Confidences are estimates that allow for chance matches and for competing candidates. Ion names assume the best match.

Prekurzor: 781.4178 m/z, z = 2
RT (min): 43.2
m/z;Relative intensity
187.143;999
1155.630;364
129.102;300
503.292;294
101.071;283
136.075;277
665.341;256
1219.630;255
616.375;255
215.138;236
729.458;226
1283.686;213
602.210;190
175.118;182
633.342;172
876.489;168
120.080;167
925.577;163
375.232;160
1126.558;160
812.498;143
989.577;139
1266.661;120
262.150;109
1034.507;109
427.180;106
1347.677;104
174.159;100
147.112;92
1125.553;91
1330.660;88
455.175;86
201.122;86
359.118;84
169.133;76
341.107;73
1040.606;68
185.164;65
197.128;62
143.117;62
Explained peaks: 129.102 = y1-H2O | 1219.630 = y11 | 1283.686 = b13-H2O | 876.489 = y8 | 989.577 = y9 | 147.112 = y1
Ranked matches: {"LASADDIGTLICKNK": "moderate, 80%"}

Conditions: Sample: Homo sapiens. Digestion of the proteins employed trypsin.